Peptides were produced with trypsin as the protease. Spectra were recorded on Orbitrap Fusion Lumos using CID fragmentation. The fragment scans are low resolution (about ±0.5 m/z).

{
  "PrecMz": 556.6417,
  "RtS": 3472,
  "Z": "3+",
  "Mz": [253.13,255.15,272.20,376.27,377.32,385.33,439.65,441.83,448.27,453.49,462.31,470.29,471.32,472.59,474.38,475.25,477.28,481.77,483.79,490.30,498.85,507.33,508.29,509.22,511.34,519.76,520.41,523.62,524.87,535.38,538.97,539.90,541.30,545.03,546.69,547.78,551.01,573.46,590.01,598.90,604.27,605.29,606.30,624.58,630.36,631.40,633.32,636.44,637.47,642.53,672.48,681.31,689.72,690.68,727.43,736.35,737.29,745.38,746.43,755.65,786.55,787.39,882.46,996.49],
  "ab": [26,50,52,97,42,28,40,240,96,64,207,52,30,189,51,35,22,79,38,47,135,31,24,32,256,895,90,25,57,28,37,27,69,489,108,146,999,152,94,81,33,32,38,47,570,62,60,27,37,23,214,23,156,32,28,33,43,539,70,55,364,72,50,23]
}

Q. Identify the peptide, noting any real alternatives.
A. [TMT6plex]-IMVVNHDASSIPR 99%

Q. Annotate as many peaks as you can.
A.
y2-NH3	255.15
y2	272.20
y3	385.33
y8++	441.83
b6++	462.31
b2	474.38
y9++	498.85
b7++	519.76
b8-H2O++ or b8-NH3++	546.69
precursor-H2O+++	551.01
b3	573.46
b9-H2O++	590.01
b9++	598.90
y6	630.36
y6 isotope	631.40
b10++	642.53
b4	672.48
y7-H2O	727.43
y7	745.38
y7 isotope	746.43
b5	786.55
b5 isotope	787.39
y8	882.46
y9	996.49